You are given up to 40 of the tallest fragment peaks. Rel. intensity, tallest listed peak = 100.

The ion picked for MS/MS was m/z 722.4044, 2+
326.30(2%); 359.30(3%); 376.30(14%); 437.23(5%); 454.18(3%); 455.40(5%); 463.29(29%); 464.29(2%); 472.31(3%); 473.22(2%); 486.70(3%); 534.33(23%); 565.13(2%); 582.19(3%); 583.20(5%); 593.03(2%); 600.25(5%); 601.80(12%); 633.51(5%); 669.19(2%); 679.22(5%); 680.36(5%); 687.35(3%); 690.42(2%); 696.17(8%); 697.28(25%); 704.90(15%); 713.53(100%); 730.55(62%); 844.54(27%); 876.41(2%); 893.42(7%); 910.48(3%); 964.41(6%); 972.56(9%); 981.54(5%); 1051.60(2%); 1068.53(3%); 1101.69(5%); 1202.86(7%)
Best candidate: QLTEQNPVASK(+229.16) - 99%
Molecular formula: C59[13C]4H107N16[15N]O21 | Matched intensity: 83% | Taxon: Paratrimastix pyriformis | Precursor neutral mass: 1442.794 Da | Order not fixed by the main ion series: Q1-L2
Labelled peaks:
* 326.30 = b3-NH3
* 359.30 = y1-NH3
* 376.30 = y1
* 454.18 = b4-H2O
* 463.29 = y2
* 464.29 = y2 13C
* 472.31 = b4
* 534.33 = y3
* 583.20 = b5-NH3
* 600.25 = b5
* 601.80 = y9(2+)
* 633.51 = y4
* 697.28 = b6-NH3
* 713.53 = precursor-H2O(2+)
* 730.55 = y5
* 844.54 = y6
* 893.42 = b8-NH3
* 910.48 = b8
* 964.41 = b9-NH3
* 972.56 = y7
* 981.54 = b9
* 1051.60 = b10-NH3
* 1068.53 = b10
* 1101.69 = y8

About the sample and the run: Source organism: Paratrimastix pyriformis. The enzyme used for digestion was trypsin. Spectra from Orbitrap Fusion, fragmentation method CID. Expect fragment mass errors of up to 0.5 m/z.